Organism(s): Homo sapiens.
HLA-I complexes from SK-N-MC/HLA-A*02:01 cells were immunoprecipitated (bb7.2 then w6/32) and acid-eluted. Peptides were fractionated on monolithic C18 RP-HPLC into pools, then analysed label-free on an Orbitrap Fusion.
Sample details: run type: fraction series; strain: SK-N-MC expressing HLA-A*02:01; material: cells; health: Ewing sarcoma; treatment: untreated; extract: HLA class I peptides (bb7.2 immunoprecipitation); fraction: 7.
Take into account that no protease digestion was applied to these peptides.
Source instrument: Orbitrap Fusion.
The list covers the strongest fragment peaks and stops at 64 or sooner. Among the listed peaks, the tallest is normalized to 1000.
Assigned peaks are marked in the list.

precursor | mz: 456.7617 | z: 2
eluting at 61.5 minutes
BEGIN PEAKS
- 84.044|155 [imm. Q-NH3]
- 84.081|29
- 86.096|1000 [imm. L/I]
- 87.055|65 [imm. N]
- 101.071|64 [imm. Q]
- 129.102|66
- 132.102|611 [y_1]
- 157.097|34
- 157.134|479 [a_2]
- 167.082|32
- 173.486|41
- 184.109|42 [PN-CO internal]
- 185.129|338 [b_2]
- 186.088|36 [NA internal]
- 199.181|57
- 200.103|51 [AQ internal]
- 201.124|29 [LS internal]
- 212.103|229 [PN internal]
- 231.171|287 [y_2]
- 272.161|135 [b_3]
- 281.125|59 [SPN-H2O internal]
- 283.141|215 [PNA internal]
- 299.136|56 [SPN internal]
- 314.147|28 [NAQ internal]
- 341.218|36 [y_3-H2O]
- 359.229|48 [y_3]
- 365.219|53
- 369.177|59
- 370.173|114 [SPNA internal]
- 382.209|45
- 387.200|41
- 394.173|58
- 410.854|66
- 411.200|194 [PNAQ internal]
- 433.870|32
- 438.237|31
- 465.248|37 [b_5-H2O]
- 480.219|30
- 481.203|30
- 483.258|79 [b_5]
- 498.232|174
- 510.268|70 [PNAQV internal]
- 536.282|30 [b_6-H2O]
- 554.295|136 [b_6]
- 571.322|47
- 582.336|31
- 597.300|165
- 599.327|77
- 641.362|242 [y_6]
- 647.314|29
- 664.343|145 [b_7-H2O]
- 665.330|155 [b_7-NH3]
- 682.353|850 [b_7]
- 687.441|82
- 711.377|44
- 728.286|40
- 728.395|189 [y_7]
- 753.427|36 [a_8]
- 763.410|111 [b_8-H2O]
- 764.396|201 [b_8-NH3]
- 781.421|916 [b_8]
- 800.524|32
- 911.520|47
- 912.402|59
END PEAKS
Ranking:
  ALSPNAQVL - 0.99
Molecular formula: C40H69N11O13 | Calculated mass: 911.5076 Da | Error: +1.3 ppm | Explained intensity: 83% | Cleavages seen: 6 of 8 | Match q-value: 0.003 | Protein match: Transducin beta-like protein 2 (TBL2, Q9Y4P3) | Protein's organism: Homo sapiens | Neutral mass: 911.509 Da | Order taken from the database: A1-L2, P4-N5